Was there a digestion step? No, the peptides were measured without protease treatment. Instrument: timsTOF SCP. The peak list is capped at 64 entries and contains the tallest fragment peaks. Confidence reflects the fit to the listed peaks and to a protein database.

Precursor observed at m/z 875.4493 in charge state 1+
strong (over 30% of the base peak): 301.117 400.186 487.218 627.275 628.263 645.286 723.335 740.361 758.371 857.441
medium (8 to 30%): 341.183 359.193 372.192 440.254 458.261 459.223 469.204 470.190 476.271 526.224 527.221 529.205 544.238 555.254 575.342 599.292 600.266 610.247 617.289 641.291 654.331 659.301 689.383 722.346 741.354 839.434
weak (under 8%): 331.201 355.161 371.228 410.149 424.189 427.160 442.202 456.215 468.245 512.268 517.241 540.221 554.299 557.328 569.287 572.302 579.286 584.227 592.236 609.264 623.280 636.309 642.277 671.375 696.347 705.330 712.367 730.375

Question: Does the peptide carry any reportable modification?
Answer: Negative.

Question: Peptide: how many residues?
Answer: It contains 9 residues.

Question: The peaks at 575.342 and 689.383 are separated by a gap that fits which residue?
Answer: Gap 114.041: asparagine (N), residue mass 114.043.

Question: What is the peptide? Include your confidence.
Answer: DANVSGTLV - 99%

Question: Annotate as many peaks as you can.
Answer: 301.117 is b3 | 359.193 is SGTL internal | 371.228 is y4-H2O | 372.192 is a4 | 400.186 is b4 | 458.261 is y5-H2O | 459.223 is a5 | 469.204 is b5-H2O | 470.190 is b5-NH3 | 476.271 is y5 | 487.218 is b5 | 526.224 is b6-H2O | 527.221 is b6-NH3 | 544.238 is b6 | 557.328 is y6-H2O | 575.342 is y6 | 617.289 is a7 | 627.275 is b7-H2O | 628.263 is b7-NH3 | 645.286 is b7 | 671.375 is y7-H2O | 689.383 is y7 | 730.375 is a8 | 740.361 is b8-H2O | 741.354 is b8-NH3 | 758.371 is b8 | 857.441 is p-H2O

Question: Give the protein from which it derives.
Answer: PRKC apoptosis WT1 regulator protein (PAWR, Q96IZ0), residues 255 to 263.